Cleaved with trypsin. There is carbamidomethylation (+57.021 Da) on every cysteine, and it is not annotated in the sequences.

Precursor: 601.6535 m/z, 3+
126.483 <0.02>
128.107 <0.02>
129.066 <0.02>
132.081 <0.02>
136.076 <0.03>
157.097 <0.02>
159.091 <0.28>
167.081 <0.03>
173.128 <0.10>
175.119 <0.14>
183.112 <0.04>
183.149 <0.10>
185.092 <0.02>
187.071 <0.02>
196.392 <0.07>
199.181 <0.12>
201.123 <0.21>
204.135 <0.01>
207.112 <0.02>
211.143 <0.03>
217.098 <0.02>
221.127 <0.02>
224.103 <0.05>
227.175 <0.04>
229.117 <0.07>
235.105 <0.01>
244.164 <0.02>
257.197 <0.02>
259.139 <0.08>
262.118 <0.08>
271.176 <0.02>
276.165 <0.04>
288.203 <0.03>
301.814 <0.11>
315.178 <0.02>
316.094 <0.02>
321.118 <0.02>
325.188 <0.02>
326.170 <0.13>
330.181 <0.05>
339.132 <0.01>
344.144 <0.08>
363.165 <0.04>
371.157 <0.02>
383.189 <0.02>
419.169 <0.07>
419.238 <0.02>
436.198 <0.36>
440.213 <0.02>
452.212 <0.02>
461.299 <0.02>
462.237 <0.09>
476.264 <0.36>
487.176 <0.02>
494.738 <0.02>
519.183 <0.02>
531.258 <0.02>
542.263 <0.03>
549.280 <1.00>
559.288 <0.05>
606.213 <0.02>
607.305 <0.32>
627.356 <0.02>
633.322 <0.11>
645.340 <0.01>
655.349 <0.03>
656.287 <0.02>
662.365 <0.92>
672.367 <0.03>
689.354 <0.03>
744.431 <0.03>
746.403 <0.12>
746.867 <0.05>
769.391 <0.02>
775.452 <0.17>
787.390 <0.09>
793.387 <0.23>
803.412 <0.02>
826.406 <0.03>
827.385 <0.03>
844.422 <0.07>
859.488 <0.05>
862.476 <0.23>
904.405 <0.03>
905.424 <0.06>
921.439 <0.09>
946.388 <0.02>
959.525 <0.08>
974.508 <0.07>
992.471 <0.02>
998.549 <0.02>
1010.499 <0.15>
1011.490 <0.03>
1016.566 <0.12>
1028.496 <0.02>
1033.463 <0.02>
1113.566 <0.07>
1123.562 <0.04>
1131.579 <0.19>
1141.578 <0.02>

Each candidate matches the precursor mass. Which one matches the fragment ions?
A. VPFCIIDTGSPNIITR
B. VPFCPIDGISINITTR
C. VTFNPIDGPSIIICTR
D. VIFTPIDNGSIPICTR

C = VTFNPIDGPSIIICTR. Counting the matched b and y ions gives 2 for A, 2 for B, 18 for C and 4 for D.

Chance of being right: 99%
Peak identities:
157.097	int PS-CO
167.081	int PS-H2O
173.128	a2
175.119	y1
183.112	b2-H2O
183.149	int PI-CO
185.092	int PS
199.181	int II-CO
201.123	b2
211.143	int PI
227.175	int II
229.117	int ID
259.139	y2-NH3
262.118	int FN
276.165	y2
325.188	int NPI
326.170	int PID
330.181	b3-H2O
363.165	int TFN
419.169	y3-NH3
436.198	y3
440.213	int NPID
462.237	b4
542.263	b5-NH3
549.280	y4
559.288	b5
645.340	y5-NH3
655.349	b6-NH3
662.365	y5
672.367	b6
769.391	b7-H2O
775.452	y6
787.390	b7
826.406	b8-H2O
827.385	b8-NH3
844.422	b8
862.476	y7
959.525	y8
998.549	y9-H2O
1010.499	b10-H2O
1011.490	b10-NH3
1016.566	y9
1028.496	b10
1113.566	y10-H2O
1123.562	b11-H2O
1131.579	y10
1141.578	b11